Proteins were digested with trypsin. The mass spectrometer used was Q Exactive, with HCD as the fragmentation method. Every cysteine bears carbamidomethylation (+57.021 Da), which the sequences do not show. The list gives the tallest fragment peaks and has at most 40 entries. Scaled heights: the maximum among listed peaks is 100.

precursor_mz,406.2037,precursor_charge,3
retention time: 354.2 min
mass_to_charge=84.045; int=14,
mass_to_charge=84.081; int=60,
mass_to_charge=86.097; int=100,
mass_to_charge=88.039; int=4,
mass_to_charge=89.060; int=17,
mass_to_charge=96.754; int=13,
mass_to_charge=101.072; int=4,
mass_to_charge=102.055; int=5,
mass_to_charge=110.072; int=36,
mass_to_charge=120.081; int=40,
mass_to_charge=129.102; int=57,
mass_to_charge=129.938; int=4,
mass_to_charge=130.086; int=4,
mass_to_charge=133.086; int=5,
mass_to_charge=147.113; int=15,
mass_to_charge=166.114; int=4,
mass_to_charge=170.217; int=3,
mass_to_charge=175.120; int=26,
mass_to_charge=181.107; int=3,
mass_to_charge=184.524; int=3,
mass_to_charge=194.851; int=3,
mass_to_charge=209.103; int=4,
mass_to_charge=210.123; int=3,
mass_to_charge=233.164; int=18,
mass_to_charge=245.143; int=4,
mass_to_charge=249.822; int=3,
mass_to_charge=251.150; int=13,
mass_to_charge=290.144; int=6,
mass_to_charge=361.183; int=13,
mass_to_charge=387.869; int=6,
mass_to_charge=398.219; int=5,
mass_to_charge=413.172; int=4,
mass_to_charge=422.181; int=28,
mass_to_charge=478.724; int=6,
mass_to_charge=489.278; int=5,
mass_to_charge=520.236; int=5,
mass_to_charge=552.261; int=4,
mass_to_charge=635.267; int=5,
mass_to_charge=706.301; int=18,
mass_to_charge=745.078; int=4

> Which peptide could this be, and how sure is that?
#1 LFLHADTEDR, probability 99%

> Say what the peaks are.
175.120 is y1, 290.144 is y2, 520.236 is y4, 635.267 is y5, 706.301 is y6, 422.181 is y7 2+, 478.724 is y8 2+, 552.261 is y9 2+, 413.172 is y7-H2O 2+, 233.164 is a2, 181.107 is internal-HA-CO, 209.103 is internal-HA, 251.150 is internal-LH, 398.219 is internal-FLH, 84.045 is imm(E-H2O), 86.097 is imm(L/I), 88.039 is imm(D), 102.055 is imm(E), 110.072 is imm(H), 120.081 is imm(F)